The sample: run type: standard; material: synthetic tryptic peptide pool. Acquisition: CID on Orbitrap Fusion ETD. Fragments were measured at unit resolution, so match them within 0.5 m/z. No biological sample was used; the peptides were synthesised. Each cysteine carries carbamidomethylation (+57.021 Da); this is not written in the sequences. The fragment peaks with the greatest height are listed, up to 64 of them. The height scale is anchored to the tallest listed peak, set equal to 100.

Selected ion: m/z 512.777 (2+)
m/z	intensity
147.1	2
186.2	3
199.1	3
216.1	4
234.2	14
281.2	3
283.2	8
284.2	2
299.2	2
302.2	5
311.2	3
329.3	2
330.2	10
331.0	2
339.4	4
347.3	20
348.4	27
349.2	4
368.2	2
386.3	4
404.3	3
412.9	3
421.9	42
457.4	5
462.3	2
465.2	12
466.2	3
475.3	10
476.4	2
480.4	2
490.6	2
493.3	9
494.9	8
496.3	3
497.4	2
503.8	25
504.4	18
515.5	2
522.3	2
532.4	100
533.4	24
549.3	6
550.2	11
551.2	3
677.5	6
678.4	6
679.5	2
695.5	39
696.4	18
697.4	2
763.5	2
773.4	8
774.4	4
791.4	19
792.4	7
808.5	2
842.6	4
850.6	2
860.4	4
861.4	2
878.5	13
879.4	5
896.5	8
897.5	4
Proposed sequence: [Gln->pyro-Glu]-QAFYGKLSK, probability 99%
PTMs: cyclisation to pyroglutamate on the N-terminus
Molecular formula: C49H73N11O13
Calculated monoisotopic mass: 1023.5389 Da
Neutral mass: 1023.539 Da
Order not fixed by the main ion series: Q1-A2
Interpreted peaks:
* 532.4 = y5
* 421.9 = y7++
* 695.5 = y6
* 348.4 = y6++
* 503.8 = precursor-H2O++
* 533.4 = y5 13C
* 347.3 = y3
* 791.4 = b7
* 696.4 = y6 13C
* 234.2 = y2
* 878.5 = b8
* 465.2 = a4
* 550.2 = b5
* 330.2 = b3
* 475.3 = y4
* 493.3 = b4
* 896.5 = y8-NH3
* 773.4 = b7-H2O
* 792.4 = b7 13C
* 678.4 = b6
* 677.5 = y6-H2O
* 302.2 = a3
* 879.4 = b8 13C
* 216.1 = y2-H2O
* 860.4 = b8-H2O
* 897.5 = y8-NH3 13C
* 842.6 = y7
* 551.2 = b5 13C
* 329.3 = y3-H2O
* 147.1 = y1
* 476.4 = y4 13C
* 679.5 = b6 13C